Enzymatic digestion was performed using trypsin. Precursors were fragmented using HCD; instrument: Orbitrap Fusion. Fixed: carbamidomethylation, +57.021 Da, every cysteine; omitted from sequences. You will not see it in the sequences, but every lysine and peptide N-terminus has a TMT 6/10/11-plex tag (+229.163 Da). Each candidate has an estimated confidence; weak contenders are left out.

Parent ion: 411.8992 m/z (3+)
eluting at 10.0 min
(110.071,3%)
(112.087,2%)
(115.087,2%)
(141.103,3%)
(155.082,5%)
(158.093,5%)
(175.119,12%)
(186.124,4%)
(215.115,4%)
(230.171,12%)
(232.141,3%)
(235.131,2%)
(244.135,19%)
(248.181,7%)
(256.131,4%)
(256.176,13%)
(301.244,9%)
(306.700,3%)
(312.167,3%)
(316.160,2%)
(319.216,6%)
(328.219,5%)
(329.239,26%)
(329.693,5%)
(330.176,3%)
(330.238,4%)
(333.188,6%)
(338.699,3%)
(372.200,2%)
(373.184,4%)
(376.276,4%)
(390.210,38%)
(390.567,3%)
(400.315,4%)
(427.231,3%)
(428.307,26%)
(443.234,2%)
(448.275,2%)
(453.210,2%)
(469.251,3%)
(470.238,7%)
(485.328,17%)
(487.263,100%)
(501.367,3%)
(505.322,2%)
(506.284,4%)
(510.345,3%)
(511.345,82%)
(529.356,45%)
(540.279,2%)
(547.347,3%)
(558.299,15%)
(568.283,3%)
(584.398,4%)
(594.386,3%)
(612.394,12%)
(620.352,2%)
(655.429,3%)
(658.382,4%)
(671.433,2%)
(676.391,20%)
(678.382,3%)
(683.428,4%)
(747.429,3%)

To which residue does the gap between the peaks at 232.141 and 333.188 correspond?
The peaks are 101.047 apart, matching threonine (T) with residue mass 101.048.

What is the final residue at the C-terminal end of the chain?
Arginine, written R.

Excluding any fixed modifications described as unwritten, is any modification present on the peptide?
Yes, this peptide has oxidation on M4.

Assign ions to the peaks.
* 175.119 = y1
* 232.141 = y2
* 333.188 = y3
* 390.210 = y4
* 487.263 = y5
* 244.135 = y5^2+
* 558.299 = y6
* 329.239 = b1
* 428.307 = b2
* 529.356 = b3
* 676.391 = b4
* 747.429 = b5
* 158.093 = y1-NH3
* 215.115 = y2-NH3
* 316.160 = y3-NH3
* 372.200 = y4-H2O
* 373.184 = y4-NH3
* 469.251 = y5-H2O
* 470.238 = y5-NH3
* 235.131 = y5-H2O^2+
* 511.345 = b3-H2O
* 612.394 = b4-CH4SO
* 658.382 = b4-H2O
* 683.428 = b5-CH4SO
* 301.244 = a1
* 400.315 = a2
* 390.567 = prec-CH4SO^3+
* 155.082 = PG internal
* 256.131 = PGT internal
* 112.087 = Imm-R-NH3
* 230.171 = cleaved tag

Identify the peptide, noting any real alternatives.
VVTM(ox)APGTGR, secure

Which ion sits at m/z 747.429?
That peak, m/z 747.429, is b5: the first 5 residues (VVTMA), charge 1+.

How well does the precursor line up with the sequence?
The m/z calculates to 411.8989, so the error is +0.6 ppm.

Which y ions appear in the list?
y1, y2, y3, y4, y5 and y6.